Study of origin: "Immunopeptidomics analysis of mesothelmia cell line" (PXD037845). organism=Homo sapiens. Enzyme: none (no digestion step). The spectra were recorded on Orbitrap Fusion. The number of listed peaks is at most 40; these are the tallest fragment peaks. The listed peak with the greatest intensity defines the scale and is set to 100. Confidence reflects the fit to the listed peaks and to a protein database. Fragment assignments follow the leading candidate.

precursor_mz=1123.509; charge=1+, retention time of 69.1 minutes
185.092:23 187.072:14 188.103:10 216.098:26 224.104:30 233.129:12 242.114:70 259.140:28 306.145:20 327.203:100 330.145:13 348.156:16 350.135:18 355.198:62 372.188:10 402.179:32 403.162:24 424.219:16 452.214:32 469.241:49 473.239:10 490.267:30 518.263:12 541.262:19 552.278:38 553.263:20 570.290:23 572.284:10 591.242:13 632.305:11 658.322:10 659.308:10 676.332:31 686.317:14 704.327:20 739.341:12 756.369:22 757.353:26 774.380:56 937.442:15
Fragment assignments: 187.07 [b2]; 224.10 [int. PSG-H2O]; 242.11 [int. PSG]; 306.15 [y2]; 330.15 [int. YPS-H2O]; 348.16 [int. YPS]; 350.14 [b3]; 355.20 [int. PSGI]; 372.19 [int. SGIN]; 402.18 [y3-H2O]; 469.24 [int. PSGIN]; 570.29 [int. PSGINT]; 572.28 [y5-H2O]; 591.24 [b6]; 676.33 [a7]; 686.32 [b7-H2O]; 704.33 [b7]; 756.37 [y7-H2O]; 757.35 [y7-NH3]; 774.38 [y7]; 937.44 [y8]
Suggested sequence: GEYPSGINTW - very strong, 99%
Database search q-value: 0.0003 | From protein: CCR4-NOT transcription complex subunit 8 (CNOT8, Q9UFF9) | Residues: 86-95 | Precursor neutral mass: 1122.502 Da